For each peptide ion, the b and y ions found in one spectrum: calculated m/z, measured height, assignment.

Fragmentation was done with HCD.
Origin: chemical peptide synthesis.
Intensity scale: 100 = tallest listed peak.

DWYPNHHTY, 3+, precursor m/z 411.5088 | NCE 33
[182.081,100] y1+
[279.127,7] y4++
[283.129,28] y2+
[302.114,16] b2+
[384.675,74] y6++
[420.188,27] y3+
[466.206,15] y7++
[557.247,13] y4+
[671.290,18] y5+
[768.342,30] y6+

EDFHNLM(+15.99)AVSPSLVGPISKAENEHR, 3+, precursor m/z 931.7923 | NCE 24
[175.119,23] y1+
[312.178,22] y2+
[485.739,18] y8++
[529.204,35] b4+
[555.263,16] y4+
[590.807,59] y10++
[619.318,100] y11++
[643.247,15] b5+
[668.852,24] y12++
[729.340,9] b13++
[755.343,18] y6+
[756.331,35] b6+
[807.385,10] b15++
[817.436,46] y15++
[860.952,61] y16++
[883.438,24] y7+
[903.367,27] b7+
[912.453,21] b17++
[946.005,52] y18++
[970.470,27] y8+
[1019.523,72] y19++
[1020.017,73] b19++
[1073.472,59] b9+
[1076.065,42] y20++
[1133.086,59] y21++
[1160.504,27] b10+
[1180.607,31] y10+
[1237.628,67] y11+
[1241.600,14] b23++
[1336.697,21] y12+
[1556.741,14] b14+
[1613.763,13] b15+

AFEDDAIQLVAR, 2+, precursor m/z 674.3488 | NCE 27
[175.119,14] y1+
[219.113,100] b2+
[246.156,55] y2+
[345.224,35] y3+
[348.155,16] b3+
[350.229,1] y6++
[458.309,40] y4+
[463.182,10] b4+
[500.775,1] y9++
[565.296,4] y10++
[578.209,12] b5+
[586.367,98] y5+
[638.830,6] y11++
[649.246,16] b6+
[699.451,56] y6+
[762.330,6] b7+
[770.488,35] y7+
[885.515,31] y8+
[890.389,3] b8+
[1000.542,65] y9+
[1003.473,3] b9+
[1102.542,1] b10+
[1129.585,70] y10+
[1173.579,1] b11+
[1276.653,1] y11+

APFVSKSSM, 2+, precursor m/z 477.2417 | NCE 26
[150.058,3] y1+
[169.097,17] b2+
[237.090,2] y2+
[316.166,10] b3+
[324.122,1] y3+
[393.197,6] y7++
[402.716,1] b8++
[415.234,4] b4+
[441.723,100] y8++
[452.217,3] y4+
[502.266,1] b5+
[539.249,27] y5+
[630.361,1] b6+
[638.318,25] y6+
[717.393,1] b7+
[785.386,37] y7+
[804.425,2] b8+
[882.439,3] y8+

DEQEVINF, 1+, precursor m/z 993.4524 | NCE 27
[166.086,1] y1+
[245.077,10] b2+
[280.129,8] y2+
[373.135,26] b3+
[393.213,3] y3+
[492.282,2] y4+
[502.178,100] b4+
[601.246,65] b5+
[621.324,1] y5+
[714.330,13] b6+
[828.373,2] b7+

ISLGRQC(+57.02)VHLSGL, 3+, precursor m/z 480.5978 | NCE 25
[132.102,3] y1+
[189.123,2] y2+
[201.123,10] b2+
[276.155,1] y3+
[389.239,2] y4+
[526.277,19] b9++
[563.793,12] y10++
[582.819,1] b10++
[620.335,48] y11++
[626.335,2] b11++
[654.846,12] b12++
[663.851,100] y12++